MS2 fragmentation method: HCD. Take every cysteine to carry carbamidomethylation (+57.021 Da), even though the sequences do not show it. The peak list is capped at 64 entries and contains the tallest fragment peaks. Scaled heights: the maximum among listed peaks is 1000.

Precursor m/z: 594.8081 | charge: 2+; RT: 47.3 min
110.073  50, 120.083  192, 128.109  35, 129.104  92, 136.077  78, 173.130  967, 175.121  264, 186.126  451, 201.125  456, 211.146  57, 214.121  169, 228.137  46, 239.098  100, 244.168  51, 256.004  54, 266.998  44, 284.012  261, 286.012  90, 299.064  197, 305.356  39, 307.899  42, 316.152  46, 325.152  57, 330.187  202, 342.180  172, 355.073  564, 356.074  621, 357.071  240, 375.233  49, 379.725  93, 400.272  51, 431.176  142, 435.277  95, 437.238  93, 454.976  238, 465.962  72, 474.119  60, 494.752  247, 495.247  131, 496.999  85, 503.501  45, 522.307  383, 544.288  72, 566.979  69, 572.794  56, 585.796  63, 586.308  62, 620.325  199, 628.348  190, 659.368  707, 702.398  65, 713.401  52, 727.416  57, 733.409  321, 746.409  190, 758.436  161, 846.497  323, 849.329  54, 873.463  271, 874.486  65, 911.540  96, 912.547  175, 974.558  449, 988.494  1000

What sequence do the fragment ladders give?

Given a precursor m/z of 594.8081 and a charge of 2+, the neutral mass equals 1187.602 Da.

y ladder from the C-terminus, baseline water + proton = 19.018:
y1 175.121: +156.103 = R
y3 435.277: +260.156 = a gap that fits F + L/I (order open)
y4 522.307: +87.030 = S
y5 659.368: +137.061 = H
y6 758.436: +99.068 = V
y7 873.463: +115.027 = D
y8 988.494: +115.031 = D
Between the last y ion and the whole peptide (MH+): 200.11 = a gap that fits L/I + S, or T + V (order open)

We read the b series from the N-terminus, starting from a proton (1.007):
b2 201.125: +200.118 = a gap that fits L/I + S, or T + V (order open)
b3 316.152: +115.027 = D
b4 431.176: +115.024 = D

Together the steps give (200.118 Da)DDVHS(260.156 Da)R, with each open stretch written as its mass.

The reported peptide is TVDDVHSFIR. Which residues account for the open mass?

The gap of 200.118 is TV, calculated 200.116.
The gap of 260.156 is FI, calculated 260.152.
Calculated mass 1187.593 Da; observed 1187.602 Da.

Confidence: confident
Explained peaks: y1 +R = 175.12, y3 +FI = 435.28, y4 +S = 522.31, y5 +H = 659.37, y5²⁺ = 330.19, y6 +V = 758.44, y6²⁺ = 379.73, y7 +D = 873.46, y7²⁺ = 437.24, y8 +D = 988.49, y8²⁺ = 494.75, y9²⁺ +V = 544.29, b2 +TV = 201.13, b3 +D = 316.15, b4 +D = 431.18, b6-H2O²⁺ = 325.15, a2 = 173.13, prec-H2O²⁺ = 585.80, Imm-H = 110.07, Imm-F = 120.08